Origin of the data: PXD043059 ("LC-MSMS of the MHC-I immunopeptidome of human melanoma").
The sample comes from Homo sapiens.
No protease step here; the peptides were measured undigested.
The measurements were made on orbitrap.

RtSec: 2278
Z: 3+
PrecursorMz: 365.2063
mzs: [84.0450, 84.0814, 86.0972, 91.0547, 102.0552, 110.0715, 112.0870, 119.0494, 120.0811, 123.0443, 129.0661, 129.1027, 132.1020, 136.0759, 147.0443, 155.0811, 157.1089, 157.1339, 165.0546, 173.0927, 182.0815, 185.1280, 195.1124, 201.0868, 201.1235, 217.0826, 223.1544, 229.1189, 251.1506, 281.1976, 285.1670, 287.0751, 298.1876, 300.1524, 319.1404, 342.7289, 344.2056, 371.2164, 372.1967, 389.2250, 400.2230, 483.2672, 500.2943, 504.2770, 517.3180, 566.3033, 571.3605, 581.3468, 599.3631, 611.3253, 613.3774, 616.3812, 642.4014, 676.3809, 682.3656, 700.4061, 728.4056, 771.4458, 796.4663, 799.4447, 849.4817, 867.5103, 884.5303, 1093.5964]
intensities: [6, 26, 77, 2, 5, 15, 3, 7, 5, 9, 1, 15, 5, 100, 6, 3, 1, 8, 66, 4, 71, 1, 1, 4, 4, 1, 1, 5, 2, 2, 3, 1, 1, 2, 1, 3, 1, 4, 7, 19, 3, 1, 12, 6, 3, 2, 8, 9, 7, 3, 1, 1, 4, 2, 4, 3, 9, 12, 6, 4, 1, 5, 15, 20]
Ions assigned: imm(E-H2O) at 84.0450, imm(K-NH3) at 84.0814, imm(L/I) at 86.0972, imm(E) at 102.0552, imm(R-NH3) at 112.0870, imm(Y) at 136.0759, int(AL-CO) at 157.1339, int(EA-CO) at 173.0927, y1 at 182.0815, int(AL) at 185.1280, int(EA) at 201.0868, int(VE-CO) at 201.1235, int(VE) at 229.1189, b2 at 285.1670, a3 at 344.2056, b3 at 372.1967, b7++ at 400.2230, b4-NH3 at 483.2672, b4 at 500.2943, b5-H2O at 581.3468, b5 at 599.3631, a6 at 700.4061, b6 at 728.4056, a7 at 771.4458, b7 at 799.4447, precursor at 1093.5964
Assignment: RQSKVEALY, 0.99
Formula: C48H80N14O15
Calculated monoisotopic mass: 1092.5928 Da
Precursor mass error: +3.9 ppm
Intensity explained: 63%
Bond coverage: 7 of 8
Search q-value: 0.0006
Source protein: Tumor necrosis factor alpha-induced protein 2 (TNFAIP2, Q03169)
Position in protein: 121-129
Organism: Homo sapiens
Precursor neutral mass: 1092.597 Da
Residues whose order the peaks leave open: R1-Q2